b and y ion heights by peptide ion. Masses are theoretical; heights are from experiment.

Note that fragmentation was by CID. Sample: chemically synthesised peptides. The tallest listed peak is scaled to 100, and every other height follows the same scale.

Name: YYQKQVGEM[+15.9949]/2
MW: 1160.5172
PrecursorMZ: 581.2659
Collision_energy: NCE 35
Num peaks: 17
166.05 9 y1
295.10 6 y2
327.13 32 b2
352.12 61 y3
354.17 3 y6 2+
418.20 8 y7 2+
451.19 23 y4
455.19 17 b3
498.74 2 b8 2+
499.73 13 y8 2+
707.34 42 y6
711.35 21 b5
810.41 100 b6
835.40 58 y7
867.44 8 b7
996.48 35 b8
998.46 6 y8

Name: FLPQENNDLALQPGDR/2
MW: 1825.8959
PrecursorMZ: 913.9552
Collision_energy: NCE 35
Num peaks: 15
444.22 28 y4
572.28 10 y5
685.36 6 y6
756.40 6 y7
783.88 100 y14 2+
869.48 3 y8
984.51 2 y9
1071.51 2 b9
1098.55 2 y10
1142.55 3 b10
1212.60 3 y11
1255.63 7 b11
1341.64 3 y12
1383.69 17 b12
1566.75 1 y14

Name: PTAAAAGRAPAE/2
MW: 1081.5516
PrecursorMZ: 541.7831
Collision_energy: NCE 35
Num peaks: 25
199.11 11 b2
219.10 3 y2
270.14 15 b3
316.15 25 y3
341.18 28 b4
348.69 3 b8 2+
371.70 1 y8 2+
384.21 10 b9 2+
387.19 13 y4
407.21 2 y9 2+
412.22 28 b5
432.74 18 b10 2+
442.73 2 y10 2+
468.26 32 b11 2+
483.26 41 b6
493.26 5 y11 2+
600.31 98 y6
671.35 100 y7
696.38 18 b8
742.38 87 y8
767.42 53 b9
813.42 38 y9
884.46 56 y10
935.51 6 b11
985.51 8 y11